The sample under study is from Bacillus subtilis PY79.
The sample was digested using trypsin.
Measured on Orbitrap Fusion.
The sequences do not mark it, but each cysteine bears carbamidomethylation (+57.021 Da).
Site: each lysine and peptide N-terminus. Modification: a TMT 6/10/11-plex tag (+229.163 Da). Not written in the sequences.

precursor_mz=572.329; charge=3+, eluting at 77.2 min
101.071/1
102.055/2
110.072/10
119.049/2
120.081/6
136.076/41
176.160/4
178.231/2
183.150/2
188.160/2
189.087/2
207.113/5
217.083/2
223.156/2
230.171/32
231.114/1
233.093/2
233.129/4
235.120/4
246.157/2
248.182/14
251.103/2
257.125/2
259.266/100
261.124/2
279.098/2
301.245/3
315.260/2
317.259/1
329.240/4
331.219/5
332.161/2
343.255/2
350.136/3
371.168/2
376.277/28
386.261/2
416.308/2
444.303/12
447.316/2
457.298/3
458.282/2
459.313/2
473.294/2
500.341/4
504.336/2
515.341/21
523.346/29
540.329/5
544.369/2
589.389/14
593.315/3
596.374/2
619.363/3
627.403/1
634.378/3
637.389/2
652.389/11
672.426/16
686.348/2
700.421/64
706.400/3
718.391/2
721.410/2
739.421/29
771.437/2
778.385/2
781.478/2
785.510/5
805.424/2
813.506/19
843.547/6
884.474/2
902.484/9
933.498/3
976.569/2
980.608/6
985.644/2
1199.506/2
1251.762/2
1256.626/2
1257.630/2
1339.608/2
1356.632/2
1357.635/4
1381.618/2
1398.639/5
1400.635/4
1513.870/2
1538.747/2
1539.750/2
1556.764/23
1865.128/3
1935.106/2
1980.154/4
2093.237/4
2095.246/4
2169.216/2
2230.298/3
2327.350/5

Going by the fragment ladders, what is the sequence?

Neutral precursor mass: 1713.965 Da, from m/z 572.329 at charge 3+.

With water plus a proton (19.018) as the starting point, the y ladder from the C-terminus reads:
y1 376.277: +357.259 = K(+229.16)
y2 523.346: +147.069 = F
y3 652.389: +129.043 = E
y4 739.421: +87.032 = S
y5 902.484: +163.063 = Y
MH+ - last y ion: 812.49 = unidentified residues

b series, reading in from the N-terminus, initial value a proton (1.007):
b1 331.219: +330.212 = T with the terminal +229.16
b2 444.303: +113.084 = L/I
b3 515.341: +71.038 = A
b5 700.421: +185.080 = a gap, perhaps A + N, or G + Q
b6 813.506: +113.085 = L/I
b7 976.569: +163.063 = Y

These singly charged ions give only part of the sequence: TLA(185.080 Da)LYSEFK. Mass does not tell L from I, so L stands for either.

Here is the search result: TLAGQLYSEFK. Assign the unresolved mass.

GQ accounts for the 185.080 gap (calc. 185.080).
Its calculated mass is 1713.971 Da, and the precursor gives 1713.965.

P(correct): 99%
What each peak is: Imm-Q 101.071 | Imm-E 102.055 | Imm-F 120.081 | Imm-Y 136.076 | int. SE-CO 189.087 | int. SE 217.083 | whole tag 230.171 | int. YS-H2O 233.093 | int. YS 251.103 | int. AGQ 257.125 | b1 331.219 | y1 376.277 | a2 416.308 | b2 444.303 | b3 515.341 | y2 523.346 | y3-H2O 634.378 | y3 652.389 | a5 672.426 | b5 700.421 | y4-H2O 721.410 | y4 739.421 | a6 785.510 | b6 813.506 | y5-H2O 884.474 | y5 902.484 | b7 976.569